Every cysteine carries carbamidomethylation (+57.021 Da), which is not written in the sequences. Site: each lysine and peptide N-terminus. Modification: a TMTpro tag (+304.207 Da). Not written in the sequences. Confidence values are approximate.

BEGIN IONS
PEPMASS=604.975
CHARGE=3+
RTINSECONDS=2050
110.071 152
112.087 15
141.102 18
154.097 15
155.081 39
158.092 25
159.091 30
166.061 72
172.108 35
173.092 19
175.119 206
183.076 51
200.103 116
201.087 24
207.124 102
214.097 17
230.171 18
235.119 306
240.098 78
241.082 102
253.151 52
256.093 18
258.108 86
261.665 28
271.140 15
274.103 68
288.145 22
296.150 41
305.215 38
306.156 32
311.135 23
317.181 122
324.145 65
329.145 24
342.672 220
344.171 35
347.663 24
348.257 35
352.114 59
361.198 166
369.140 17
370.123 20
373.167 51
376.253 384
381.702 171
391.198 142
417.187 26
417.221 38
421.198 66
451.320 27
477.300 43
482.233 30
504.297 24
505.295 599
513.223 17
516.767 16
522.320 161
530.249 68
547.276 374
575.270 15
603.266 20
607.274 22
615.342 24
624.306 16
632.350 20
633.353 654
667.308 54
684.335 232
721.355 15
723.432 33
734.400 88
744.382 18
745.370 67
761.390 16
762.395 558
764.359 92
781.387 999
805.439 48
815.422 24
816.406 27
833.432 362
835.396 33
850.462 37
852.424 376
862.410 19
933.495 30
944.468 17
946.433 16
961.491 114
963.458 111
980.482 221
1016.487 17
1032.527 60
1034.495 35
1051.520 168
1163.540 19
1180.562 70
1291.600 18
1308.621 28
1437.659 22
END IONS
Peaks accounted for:
ion	m/z
y1 +R	175.12
y2 +W	361.20
y3 +W	547.28
y4 +H	684.34
y4 2+	342.67
y5 +P	781.39
y5 2+	391.20
y6 +A	852.42
y7 +Q	980.48
y8 +A	1051.52
y9 +E	1180.56
y10 +Q	1308.62
y11 +E	1437.66
b1 +A	376.25
b2 +E	505.30
b3 +Q	633.35
b4 +E	762.40
b5 +A	833.43
b6 +Q	961.49
b7 +A	1032.53
y1-NH3	158.09
y2-NH3	344.17
y3-NH3	530.25
y4-NH3	667.31
y5-NH3	764.36
y6-NH3	835.40
y7-NH3	963.46
y7-NH3 2+	482.23
y8-NH3	1034.50
y9-NH3	1163.54
y10-NH3	1291.60
b3-H2O	615.34
b4-H2O	744.38
b4-NH3	745.37
b5-H2O	815.42
b5-NH3	816.41
b6-NH3	944.47
a1	348.26
a2	477.30
a4	734.40
a5	805.44
a6	933.50
internal AQ-CO	172.11
internal EA-CO	173.09
internal EA-H2O	183.08
internal AQ	200.10
internal EA	201.09
internal PH-CO	207.12
internal PH	235.12
internal EQ-H2O	240.10
internal EQ	258.11
internal AQA	271.14
internal HW-CO	296.15
internal APH	306.16
internal QEA-H2O	311.14
internal HW	324.15
internal QEA	329.15
internal WW	373.17
internal PHW	421.20
internal PHWW	607.27
immonium H	110.07
immonium R-NH3	112.09
immonium W	159.09
whole tag	305.22
Peptide matches:
- AEQEAQAPHWWR, 0.99
Theoretical neutral mass: 1811.9028 Da; Backbone bonds with an ion: 11 of 11; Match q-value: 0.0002; Protein match: Large ribosomal subunit protein mL38 (MRPL38, Q96DV4); Position in protein: 61-72; Neutral mass: 1811.903 Da; Order not shown by the fragments: none

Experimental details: Sample from Homo sapiens. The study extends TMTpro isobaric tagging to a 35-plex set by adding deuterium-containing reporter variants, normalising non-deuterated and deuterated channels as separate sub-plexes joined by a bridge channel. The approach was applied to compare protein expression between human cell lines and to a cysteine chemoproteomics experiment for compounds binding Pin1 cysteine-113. The digesting enzyme was trypsin. Dissociation method: HCD.